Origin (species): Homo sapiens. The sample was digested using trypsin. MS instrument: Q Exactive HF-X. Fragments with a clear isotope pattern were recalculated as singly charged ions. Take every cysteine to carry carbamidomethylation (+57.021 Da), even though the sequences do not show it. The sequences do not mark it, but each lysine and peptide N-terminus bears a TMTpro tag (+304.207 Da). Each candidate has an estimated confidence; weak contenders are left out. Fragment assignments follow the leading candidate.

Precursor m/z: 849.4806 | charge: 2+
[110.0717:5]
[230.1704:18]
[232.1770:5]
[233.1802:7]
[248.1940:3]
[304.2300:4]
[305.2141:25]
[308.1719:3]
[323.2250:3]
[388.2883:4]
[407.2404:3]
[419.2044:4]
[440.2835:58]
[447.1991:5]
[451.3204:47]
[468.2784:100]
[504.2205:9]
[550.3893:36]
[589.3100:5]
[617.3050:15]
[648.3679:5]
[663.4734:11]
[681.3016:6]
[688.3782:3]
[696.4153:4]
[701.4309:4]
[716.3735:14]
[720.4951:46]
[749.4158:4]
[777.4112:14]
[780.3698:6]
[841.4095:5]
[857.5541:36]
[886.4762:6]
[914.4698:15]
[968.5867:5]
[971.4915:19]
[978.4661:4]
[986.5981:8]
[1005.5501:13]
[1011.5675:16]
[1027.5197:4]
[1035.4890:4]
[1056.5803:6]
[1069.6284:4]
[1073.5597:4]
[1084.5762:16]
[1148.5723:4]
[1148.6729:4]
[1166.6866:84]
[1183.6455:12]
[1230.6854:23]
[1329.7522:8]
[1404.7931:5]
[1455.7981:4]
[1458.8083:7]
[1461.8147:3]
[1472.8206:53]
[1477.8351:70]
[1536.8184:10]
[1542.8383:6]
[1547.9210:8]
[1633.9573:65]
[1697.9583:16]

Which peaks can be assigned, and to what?
y1: 451.3204
y2: 550.3893
y3: 663.4734
y4: 720.4951
y5: 857.5541
y6: 986.5981
y8: 1230.6854
b1: 468.2784
b4: 841.4095
b5: 978.4661
b6: 1035.4890
b7: 1148.5723
y6-H2O: 968.5867
y7-CH4SO: 1069.6284
y8-CH4SO: 1166.6866
b3-CH4SO: 648.3679
b4-CH4SO: 777.4112
b5-CH4SO: 914.4698
b6-CH4SO: 971.4915
b7-CH4SO: 1084.5762
b8-CH4SO: 1183.6455
a1: 440.2835
precursor: 1697.9583
int. HGI: 308.1719
int. HGIV: 407.2404
int. PM[Oxidation]EHGI: 681.3016
imm(H): 110.0717
whole tag: 305.2141

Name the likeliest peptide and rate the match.
1. YPM[Oxidation]EHGIVK, probability 99%

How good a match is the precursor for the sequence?
Calc. m/z 849.4807, error -0.1 ppm.

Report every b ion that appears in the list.
b1, b4, b5, b6 and b7.

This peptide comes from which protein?
Alpha-centractin (ACTR1A, P61163), residues 73 to 81.

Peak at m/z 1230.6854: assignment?
The signal at m/z 1230.6854 corresponds to y8, namely the last 8 residues (PMEHGIVK), charge 1+.